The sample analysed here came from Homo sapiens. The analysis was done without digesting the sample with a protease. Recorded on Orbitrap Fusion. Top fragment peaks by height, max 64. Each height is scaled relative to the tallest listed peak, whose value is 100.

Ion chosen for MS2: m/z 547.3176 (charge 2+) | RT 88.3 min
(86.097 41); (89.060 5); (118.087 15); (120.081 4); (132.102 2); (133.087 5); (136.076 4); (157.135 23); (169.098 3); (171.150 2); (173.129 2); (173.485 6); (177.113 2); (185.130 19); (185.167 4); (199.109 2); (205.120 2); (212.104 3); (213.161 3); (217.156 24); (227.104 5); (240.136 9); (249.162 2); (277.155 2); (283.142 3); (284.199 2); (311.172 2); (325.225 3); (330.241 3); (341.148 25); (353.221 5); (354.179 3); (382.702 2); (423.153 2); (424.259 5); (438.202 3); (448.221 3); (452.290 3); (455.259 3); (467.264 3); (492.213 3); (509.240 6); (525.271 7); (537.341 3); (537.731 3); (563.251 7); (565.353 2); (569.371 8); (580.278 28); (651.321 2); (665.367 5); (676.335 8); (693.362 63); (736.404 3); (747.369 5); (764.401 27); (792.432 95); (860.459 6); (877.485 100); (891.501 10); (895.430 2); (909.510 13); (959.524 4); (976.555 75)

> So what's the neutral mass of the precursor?
Multiplying (m/z − 1.00728) by 2 gives a neutral mass of 1092.621 Da.

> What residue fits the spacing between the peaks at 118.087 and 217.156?
Subtraction gives 99.069, which matches the residue mass of valine (V) (99.068).

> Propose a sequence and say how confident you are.
ALPENPAALVV [99%]

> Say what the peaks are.
118.087 y1 | 217.156 y2 | 330.241 y3 | 569.371 y6 | 909.510 y9 | 185.130 b2 | 525.271 b5 | 693.362 b7 | 764.401 b8 | 877.485 b9 | 976.555 b10 | 891.501 y9-H2O | 676.335 b7-NH3 | 747.369 b8-NH3 | 860.459 b9-NH3 | 959.524 b10-NH3 | 157.135 a2 | 665.367 a7 | 736.404 a8 | 169.098 PA internal | 185.167 LV-CO internal | 199.109 PE-CO internal | 212.104 NP internal | 213.161 LV internal | 227.104 PE internal | 240.136 PAA internal | 283.142 NPA internal | 284.199 ALV internal | 341.148 PEN internal | 353.221 PAAL internal | 354.179 NPAA internal | 438.202 PENP internal | 452.290 PAALV internal | 509.240 PENPA internal | 580.278 PENPAA internal | 86.097 imm L/I

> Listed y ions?
y1, y2, y3, y6 and y9.

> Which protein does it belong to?
C-type mannose receptor 2 (MRC2, Q9UBG0), residues 1407 to 1417.